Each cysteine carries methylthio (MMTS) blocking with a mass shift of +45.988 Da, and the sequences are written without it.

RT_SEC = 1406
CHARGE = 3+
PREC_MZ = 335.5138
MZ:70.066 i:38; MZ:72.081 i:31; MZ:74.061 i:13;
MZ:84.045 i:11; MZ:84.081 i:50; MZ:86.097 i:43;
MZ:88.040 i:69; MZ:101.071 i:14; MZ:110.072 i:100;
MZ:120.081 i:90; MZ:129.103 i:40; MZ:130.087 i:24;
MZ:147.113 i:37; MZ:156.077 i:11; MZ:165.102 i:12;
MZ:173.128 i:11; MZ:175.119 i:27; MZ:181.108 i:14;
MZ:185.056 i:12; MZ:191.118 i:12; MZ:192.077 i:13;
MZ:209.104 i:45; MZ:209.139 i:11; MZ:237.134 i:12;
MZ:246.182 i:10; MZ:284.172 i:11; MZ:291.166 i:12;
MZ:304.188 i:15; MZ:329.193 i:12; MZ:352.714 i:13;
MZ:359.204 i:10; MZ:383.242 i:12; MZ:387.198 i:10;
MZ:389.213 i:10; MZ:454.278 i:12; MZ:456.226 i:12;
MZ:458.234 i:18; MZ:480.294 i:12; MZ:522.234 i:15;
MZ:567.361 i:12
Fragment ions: imm V (72.081) | y1²⁺ (74.061) | imm K-NH3 (84.081) | imm L/I (86.097) | a1 (88.040) | imm H (110.072) | y1-H2O (129.103) | y1-NH3 (130.087) | y1 (147.113) | int. AH-CO (181.108) | int. AH (209.104) | int. HV-CO (209.139) | int. HV (237.134) | y2 (246.182) | y6²⁺ (352.714) | y3 (383.242) | y4 (454.278) | y5 (567.361)
Possible peptides:
1. DNAHIAHVK (confidence 99%)
PTMs: none
Chemical formula: C43H69N15O13
Error: -0.4 ppm
Bonds covered: 6 of 8
From protein: SED5-binding protein 3 (SFB3, P38810)
Taxon: Saccharomyces cerevisiae
Residues whose order the peaks leave open: D1-A3

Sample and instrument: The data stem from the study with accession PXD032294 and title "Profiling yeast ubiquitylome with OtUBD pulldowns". The sample was obtained from Saccharomyces cerevisiae. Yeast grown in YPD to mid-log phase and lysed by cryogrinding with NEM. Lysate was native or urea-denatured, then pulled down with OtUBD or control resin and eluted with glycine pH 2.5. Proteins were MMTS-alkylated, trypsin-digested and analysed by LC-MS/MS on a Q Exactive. Digestion enzyme: trypsin. The instrument was Q Exactive.